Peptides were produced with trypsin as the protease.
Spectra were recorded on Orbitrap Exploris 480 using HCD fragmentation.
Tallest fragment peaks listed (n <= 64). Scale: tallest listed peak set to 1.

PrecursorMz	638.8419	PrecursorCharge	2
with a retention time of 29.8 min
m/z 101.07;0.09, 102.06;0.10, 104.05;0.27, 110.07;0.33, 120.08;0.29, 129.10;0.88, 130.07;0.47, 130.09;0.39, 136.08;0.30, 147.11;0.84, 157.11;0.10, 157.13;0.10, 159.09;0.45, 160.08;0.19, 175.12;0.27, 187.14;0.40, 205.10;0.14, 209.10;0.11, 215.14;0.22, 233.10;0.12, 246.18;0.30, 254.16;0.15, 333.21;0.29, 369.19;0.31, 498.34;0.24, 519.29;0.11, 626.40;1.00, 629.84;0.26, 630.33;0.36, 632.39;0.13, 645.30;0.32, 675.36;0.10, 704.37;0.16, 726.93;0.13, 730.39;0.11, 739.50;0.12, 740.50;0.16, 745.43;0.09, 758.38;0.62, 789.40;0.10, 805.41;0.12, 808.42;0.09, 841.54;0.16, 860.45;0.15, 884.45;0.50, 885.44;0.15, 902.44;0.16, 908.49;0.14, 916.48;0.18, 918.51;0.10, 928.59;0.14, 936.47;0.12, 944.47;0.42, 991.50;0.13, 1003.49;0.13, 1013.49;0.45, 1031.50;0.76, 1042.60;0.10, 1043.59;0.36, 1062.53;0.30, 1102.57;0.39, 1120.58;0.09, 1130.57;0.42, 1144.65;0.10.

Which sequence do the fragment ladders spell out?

The uncharged mass of the precursor at m/z 638.8419 (2+) is 1275.669 Da.

y ions in order from the C-terminus, measured from water plus a proton (19.018):
y1 147.11: +128.09 = K
y2 246.18: +99.07 = V
y3 333.21: +87.03 = S
y4 519.29: +186.08 = W
y5 632.39: +113.10 = L/I
y7 908.49: +276.10 = a gap consistent with E + F
y9 1120.58: +212.09 = a gap consistent with D + P
How far from the last y ion to MH+? 156.10 = R

b ladder, starting at 1.007 for a proton, read from the N-terminus:
b2 254.16: +253.15 = a gap consistent with P + R
b3 369.19: +115.03 = D
b5 645.30: +276.11 = a gap consistent with E + F
b6 758.38: +113.08 = L/I
b7 944.47: +186.09 = W
b8 1031.50: +87.03 = S
b9 1130.57: +99.07 = V
Delta (MH+ - H2O - last b): 128.10 = K

From b 254.16, y 1120.58 and the neutral mass: 97.06 = P

These steps get as far as RPD(276.11 Da)LWSVK, leaving the gaps open. Mass does not tell L from I, so L stands for either.

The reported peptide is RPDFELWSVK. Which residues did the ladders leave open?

- FE: calculated 276.111, observed 276.11
The whole peptide comes to 1275.661 Da, against 1275.669 measured.

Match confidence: firm, 99%
Peak labels: immonium E 102.06 | immonium F 120.08 | y1-H2O 129.10 | y1-NH3 130.09 | y1 147.11 | immonium W 159.09 | y2 246.18 | b2 254.16 | y3 333.21 | b3 369.19 | y4 519.29 | precursor-H2O²⁺ 629.84 | precursor-NH3²⁺ 630.33 | y5 632.39 | b5 645.30 | a6 730.39 | b6 758.38 | y7 908.49 | a7 916.48 | b7 944.47 | b8-H2O 1013.49 | b8 1031.50 | y9-H2O 1102.57 | y9 1120.58 | b9 1130.57